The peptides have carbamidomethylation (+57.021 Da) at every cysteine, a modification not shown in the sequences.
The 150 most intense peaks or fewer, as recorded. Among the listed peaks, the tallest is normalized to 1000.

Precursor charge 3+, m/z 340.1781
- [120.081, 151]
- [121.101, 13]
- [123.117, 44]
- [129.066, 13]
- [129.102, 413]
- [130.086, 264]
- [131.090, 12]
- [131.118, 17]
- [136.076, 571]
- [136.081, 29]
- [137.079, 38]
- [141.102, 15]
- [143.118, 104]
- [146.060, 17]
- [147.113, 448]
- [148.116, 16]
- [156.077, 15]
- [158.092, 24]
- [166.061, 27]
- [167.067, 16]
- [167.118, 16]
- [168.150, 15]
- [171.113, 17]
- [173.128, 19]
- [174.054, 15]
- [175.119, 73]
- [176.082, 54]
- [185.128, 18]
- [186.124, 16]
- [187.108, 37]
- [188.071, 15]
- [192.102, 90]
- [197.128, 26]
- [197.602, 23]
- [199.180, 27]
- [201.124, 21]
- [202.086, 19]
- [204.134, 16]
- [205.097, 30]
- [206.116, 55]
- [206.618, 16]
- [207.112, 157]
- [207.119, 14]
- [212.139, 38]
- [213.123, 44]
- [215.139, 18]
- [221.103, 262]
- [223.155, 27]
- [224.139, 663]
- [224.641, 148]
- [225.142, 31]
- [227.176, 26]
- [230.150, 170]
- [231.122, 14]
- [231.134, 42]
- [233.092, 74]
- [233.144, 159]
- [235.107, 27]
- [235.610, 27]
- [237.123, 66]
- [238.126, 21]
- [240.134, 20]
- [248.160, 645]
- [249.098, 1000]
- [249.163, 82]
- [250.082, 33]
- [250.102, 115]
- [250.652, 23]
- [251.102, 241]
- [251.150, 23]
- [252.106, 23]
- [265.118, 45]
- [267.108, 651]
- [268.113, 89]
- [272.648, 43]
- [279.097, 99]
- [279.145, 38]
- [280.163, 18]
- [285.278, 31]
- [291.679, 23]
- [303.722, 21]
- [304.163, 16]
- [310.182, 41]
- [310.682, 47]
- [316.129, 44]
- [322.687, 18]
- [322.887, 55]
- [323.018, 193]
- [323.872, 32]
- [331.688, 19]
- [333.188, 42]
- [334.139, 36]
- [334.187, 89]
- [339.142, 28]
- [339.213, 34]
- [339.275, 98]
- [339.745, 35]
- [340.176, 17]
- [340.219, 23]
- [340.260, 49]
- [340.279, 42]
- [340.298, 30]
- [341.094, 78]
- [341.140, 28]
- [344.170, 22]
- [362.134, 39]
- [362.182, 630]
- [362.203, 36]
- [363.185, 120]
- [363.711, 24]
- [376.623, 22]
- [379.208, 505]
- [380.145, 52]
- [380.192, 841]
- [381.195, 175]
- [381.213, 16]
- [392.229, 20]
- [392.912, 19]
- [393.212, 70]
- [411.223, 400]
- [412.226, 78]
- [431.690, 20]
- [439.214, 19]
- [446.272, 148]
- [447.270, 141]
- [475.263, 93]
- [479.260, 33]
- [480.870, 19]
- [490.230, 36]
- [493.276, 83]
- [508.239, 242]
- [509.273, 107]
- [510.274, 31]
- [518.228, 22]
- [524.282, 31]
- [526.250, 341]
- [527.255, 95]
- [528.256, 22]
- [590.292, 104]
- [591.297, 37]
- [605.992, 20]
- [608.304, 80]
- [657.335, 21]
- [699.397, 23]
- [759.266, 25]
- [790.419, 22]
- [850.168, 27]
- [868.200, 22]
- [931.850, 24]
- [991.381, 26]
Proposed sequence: EHLIDYTK
Match confidence: 99%
PTMs: none | Formula: C46H71N11O15 | Calculated mass: 1017.5131 Da | Explained intensity: 62% | Bond coverage: 6 of 7 | Neutral mass: 1017.512 Da | Order not fixed by the main ion series: E1-H2
Fragment matches: 129.102: y1-H2O+, 130.086: y1-NH3+, 131.090: y1-NH3+ 13C, 136.076: imm Y, 137.079: imm Y 13C, 147.113: y1+, 148.116: y1+ 13C, 197.602: y3-NH3++, 199.180: LI-CO internal, 206.116: y3++, 206.618: y3++ 13C, 223.155: HL-CO internal, 227.176: LI internal, 230.150: y2-H2O+, 231.134: y2-NH3+, 237.123: YT-CO internal, 238.126: YT-CO internal 13C, 248.160: y2+, 249.098: b2-H2O+, 249.163: y2+ 13C, 250.102: b2-H2O+ 13C, 251.102: DY-CO internal, 251.150: HL internal, 252.106: DY-CO internal 13C, 265.118: YT internal, 267.108: b2+, 268.113: b2+ 13C, 279.097: DY internal, 340.176: precursor+++, 362.134: DYT-H2O internal, 362.182: b3-H2O+, 363.185: b3-H2O+ 13C, 380.145: DYT internal, 380.192: b3+, 381.195: b3+ 13C, 393.212: y3-H2O+, 411.223: y3+, 412.226: y3+ 13C, 475.263: b4-H2O+, 479.260: HLID internal, 493.276: b4+, 508.239: y4-H2O+, 526.250: y4+, 527.255: y4+ 13C, 528.256: y4+ 13C2, 590.292: b5-H2O+, 591.297: b5-H2O+ 13C, 608.304: b5+

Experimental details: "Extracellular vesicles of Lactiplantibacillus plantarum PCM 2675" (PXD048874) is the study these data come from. Proteins carried in extracellular vesicles of the probiotic Lactiplantibacillus plantarum PCM 2675 were identified by shotgun proteomics. Vesicles were isolated from cells grown on MRS agar, and two biological replicates were analysed; there is no comparison group in this dataset. Recorded for this sample: organism: Lactiplantibacillus plantarum; strain: PCM 2675; material: extracellular vesicles; medium: MRS agar. The proteins were cleaved with trypsin. Run on Q Exactive HF.